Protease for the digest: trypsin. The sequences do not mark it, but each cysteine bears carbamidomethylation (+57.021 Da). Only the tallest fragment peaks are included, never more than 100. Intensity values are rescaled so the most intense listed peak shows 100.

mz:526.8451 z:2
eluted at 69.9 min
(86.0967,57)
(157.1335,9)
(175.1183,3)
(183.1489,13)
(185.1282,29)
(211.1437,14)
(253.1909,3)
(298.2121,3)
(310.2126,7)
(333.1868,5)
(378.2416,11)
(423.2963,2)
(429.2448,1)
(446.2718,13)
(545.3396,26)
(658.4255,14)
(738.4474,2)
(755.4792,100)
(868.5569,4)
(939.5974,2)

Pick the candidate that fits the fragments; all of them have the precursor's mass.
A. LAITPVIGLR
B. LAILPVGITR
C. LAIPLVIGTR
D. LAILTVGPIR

Option C: LAIPLVIGTR. The b and y ions that match come to 7 for A, 9 for B, 11 for C and 7 for D.

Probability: 0.99
Assigned peaks: 175.1183 is y1, 333.1868 is y3, 446.2718 is y4, 545.3396 is y5, 658.4255 is y6, 755.4792 is y7, 378.2416 is y7++, 868.5569 is y8, 939.5974 is y9, 185.1282 is b2, 298.2121 is b3, 429.2448 is y4-NH3, 738.4474 is y7-NH3, 157.1335 is a2, 183.1489 is IP-CO internal, 211.1437 is IP internal, 310.2126 is PLV internal, 423.2963 is IPLV internal, 86.0967 is imm. L/I